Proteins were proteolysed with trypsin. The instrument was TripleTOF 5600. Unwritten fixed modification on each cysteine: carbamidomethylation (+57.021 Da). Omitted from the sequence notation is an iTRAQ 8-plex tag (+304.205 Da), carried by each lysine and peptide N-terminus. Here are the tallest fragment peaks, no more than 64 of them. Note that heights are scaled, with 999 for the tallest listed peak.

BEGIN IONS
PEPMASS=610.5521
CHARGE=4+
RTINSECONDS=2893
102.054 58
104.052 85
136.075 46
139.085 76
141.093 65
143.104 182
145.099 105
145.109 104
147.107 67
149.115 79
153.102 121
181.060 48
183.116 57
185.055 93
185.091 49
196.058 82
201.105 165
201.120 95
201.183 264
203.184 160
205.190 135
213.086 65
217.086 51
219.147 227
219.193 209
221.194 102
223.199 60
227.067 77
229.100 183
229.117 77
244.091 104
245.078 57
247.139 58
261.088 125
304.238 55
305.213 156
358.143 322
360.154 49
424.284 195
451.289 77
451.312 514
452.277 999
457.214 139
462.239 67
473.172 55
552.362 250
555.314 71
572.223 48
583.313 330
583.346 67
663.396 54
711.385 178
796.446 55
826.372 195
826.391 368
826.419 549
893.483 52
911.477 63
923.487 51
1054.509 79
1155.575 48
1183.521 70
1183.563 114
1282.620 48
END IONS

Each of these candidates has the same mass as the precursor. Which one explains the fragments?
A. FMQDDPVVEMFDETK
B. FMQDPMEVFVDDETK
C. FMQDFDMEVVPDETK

It is B, FMQDPMEVFVDDETK. Count of matched b and y ions: 7 for A, 11 for B and 8 for C.

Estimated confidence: very strong
What each peak is:
452.28,b1
826.42,b4
451.31,y1
583.31,b2
358.14,int. PME
552.36,y2
424.28,a1
711.39,b3
305.21,cleaved tag
457.21,int. PMEV
1183.56,b7
104.05,Imm-M
1054.51,b6
911.48,y5
102.05,Imm-E
473.17,int. DPME
796.45,y4
663.40,y3-H2O
1282.62,b8